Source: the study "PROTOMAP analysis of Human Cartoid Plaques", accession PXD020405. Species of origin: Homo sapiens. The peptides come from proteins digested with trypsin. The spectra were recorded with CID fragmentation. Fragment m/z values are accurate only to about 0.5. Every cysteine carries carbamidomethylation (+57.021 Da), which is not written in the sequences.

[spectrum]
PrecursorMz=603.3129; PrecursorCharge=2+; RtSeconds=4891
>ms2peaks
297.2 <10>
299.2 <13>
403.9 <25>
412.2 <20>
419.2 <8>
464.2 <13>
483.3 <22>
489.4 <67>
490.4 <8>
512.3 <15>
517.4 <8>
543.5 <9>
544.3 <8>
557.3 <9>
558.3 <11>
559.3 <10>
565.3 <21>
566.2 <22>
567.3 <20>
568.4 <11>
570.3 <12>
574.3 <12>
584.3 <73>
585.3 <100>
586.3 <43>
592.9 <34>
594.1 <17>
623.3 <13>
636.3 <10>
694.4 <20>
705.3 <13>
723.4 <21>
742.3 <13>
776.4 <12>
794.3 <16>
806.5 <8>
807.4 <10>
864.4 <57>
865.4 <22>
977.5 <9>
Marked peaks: 489.4 (y9^2+); 864.4 (y8); 566.2 (y5); 865.4 (y8 M+1); 694.4 (y6); 512.3 (b5); 623.3 (b6-17); 807.4 (y7); 977.5 (y9); 419.2 (y4)
First choice: N(+0.98)IIGLQM(+15.99)GTNK (confident, 98%)
Modified residues: deamidation on N1 and oxidation on M7
Formula: C50H88N14O18S
Theoretical neutral mass: 1204.6122 Da
Residues whose order the peaks leave open: N1-I2, G8-K11